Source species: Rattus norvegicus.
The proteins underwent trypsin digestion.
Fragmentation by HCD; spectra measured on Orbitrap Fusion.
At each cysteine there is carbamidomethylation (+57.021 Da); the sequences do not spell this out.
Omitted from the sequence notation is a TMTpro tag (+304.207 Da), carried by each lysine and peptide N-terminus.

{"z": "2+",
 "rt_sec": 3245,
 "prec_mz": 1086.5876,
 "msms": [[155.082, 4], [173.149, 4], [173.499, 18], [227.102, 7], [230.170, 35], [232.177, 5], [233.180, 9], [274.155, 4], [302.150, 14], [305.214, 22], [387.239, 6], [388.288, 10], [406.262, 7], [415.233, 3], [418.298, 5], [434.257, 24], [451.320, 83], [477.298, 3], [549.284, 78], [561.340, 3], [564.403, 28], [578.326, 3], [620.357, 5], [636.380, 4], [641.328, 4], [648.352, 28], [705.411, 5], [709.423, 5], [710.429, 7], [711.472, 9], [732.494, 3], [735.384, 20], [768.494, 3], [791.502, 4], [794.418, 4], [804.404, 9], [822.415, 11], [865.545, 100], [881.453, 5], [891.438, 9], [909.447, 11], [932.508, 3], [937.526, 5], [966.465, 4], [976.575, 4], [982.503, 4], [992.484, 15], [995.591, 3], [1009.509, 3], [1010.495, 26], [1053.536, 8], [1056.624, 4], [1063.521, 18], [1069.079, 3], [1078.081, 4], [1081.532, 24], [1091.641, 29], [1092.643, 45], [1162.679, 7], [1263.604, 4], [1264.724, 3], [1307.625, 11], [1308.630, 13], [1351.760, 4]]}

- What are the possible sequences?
  EDVSSSTAPEPGFLK
Posterior probability: 99%
Could also be: none

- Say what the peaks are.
  internal PG = 155.082 | internal PE = 227.102 | internal PGF = 302.150 | tag ion = 305.214 | a1+ = 406.262 | internal PGFL = 415.233 | b1+ = 434.257 | y1+ = 451.320 | b2+ = 549.284 | y2+ = 564.403 | a3+ = 620.357 | internal PEPGFL = 641.328 | b3+ = 648.352 | y3+ = 711.472 | b4+ = 735.384 | y4+ = 768.494 | a5+ = 794.418 | b5-H2O+ = 804.404 | b5+ = 822.415 | y5+ = 865.545 | a6+ = 881.453 | b6-H2O+ = 891.438 | b6+ = 909.447 | y6-H2O+ = 976.575 | a7+ = 982.503 | b7-H2O+ = 992.484 | b7+ = 1010.495 | a8+ = 1053.536 | b8-H2O+ = 1063.521 | prec-NH3++ = 1078.081 | b8+ = 1081.532 | y7+ = 1091.641 | y8+ = 1162.679 | b10+ = 1307.625 | b10+ iso1 = 1308.630

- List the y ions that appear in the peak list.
  y1, y2, y3, y4, y5, y7 and y8.

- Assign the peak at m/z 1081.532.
  m/z: 1081.532 | Ion: b8+ | Description: the first 8 residues (EDVSSSTA), charge 1+

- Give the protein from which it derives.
  Lysosomal-trafficking regulator (Lyst, A0A8I6B436), residues 1035 to 1049 (other genes whose proteins hold it: 2).